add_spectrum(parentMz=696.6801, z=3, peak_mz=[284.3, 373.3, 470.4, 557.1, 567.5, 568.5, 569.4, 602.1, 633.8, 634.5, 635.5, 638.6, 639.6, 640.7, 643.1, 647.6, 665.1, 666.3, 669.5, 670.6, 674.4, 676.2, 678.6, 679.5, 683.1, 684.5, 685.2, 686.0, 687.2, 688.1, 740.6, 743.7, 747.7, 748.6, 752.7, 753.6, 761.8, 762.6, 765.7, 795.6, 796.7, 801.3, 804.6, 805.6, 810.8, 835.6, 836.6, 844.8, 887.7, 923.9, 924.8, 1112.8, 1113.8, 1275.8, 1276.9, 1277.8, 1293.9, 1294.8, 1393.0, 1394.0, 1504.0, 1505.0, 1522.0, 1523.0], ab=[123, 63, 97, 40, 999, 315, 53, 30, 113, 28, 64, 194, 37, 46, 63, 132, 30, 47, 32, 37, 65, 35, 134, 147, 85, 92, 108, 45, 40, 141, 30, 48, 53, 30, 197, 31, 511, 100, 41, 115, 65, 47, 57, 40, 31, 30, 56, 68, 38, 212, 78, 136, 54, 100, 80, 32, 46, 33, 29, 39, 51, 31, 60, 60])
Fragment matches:
mz,ion
567.5,y5
761.8,b14++
568.5,y5 13C
923.9,y17++
752.7,b14-H2O++
638.6,b12-H2O++
679.5,y6-NH3
688.1,b13-H2O++
647.6,b12++
284.3,y5++
795.6,y7
470.4,y4
844.8,y15++
796.7,y7 13C
373.3,y3
666.3,y11++
765.7,y13++
669.5,b7-H2O
Likeliest peptide: ELGTSAQAEKDYVEPPPTR (0.99)
PTMs: none
Precursor error: +0.6 ppm
Bonds covered: 8 of 18
Source protein: Uncharacterized protein (SELMODRAFT_183182, D8S9G4)
Stretches of unproven order: E1-L2, G3-T4, S5-A6, Q7-A8, E9-Y12, V13-E14, P17-R19

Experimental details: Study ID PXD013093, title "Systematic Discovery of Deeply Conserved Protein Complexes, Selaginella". The sample comes from Selaginella moellendorffii. Sample conditions: run type: fraction series; material: green tissue; extract: native protein extract, size exclusion chromatography; fraction: SEC fraction 06. Enzyme used for proteolysis: trypsin. Acquisition instrument: Orbitrap Fusion Lumos. MS2 resolution: low (0.5 m/z tolerance).